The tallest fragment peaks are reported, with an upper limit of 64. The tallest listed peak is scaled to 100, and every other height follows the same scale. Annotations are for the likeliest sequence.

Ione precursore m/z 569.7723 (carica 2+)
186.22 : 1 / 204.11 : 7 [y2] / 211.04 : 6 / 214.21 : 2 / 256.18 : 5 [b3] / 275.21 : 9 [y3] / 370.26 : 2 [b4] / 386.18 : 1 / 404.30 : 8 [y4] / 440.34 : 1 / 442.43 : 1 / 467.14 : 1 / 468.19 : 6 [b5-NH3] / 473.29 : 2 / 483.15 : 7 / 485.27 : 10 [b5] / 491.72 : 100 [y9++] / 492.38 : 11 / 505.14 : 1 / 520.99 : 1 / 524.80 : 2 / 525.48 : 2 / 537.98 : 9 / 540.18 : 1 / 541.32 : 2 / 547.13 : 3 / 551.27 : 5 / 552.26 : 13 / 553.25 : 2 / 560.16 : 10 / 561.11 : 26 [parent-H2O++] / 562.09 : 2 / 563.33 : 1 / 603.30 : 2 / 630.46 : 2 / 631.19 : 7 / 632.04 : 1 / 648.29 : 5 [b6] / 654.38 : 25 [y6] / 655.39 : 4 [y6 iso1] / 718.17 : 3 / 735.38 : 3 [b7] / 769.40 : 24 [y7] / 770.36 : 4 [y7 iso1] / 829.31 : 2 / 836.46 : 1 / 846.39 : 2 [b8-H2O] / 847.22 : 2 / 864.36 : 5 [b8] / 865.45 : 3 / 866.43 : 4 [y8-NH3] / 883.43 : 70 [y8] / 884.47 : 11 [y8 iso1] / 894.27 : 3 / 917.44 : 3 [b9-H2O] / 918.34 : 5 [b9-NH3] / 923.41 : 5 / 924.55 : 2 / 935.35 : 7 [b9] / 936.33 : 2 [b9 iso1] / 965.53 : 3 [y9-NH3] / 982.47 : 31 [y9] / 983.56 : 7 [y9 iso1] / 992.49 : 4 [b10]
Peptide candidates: {"GVVNDYSEAGK": "99%"}
Intensity explained: 76%
Cleavages seen: 9 of 10
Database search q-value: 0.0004
Order not shown by the fragments: G1-V2

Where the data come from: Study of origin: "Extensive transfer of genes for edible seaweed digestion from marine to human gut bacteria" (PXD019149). Biological source: Bacteroides thetaiotaomicron. Sample details: strain: 3731. The sample was digested using trypsin. The measurements used LTQ Orbitrap Classic as the mass spectrometer and CID for fragmentation. Fragment tolerance: 0.5 m/z.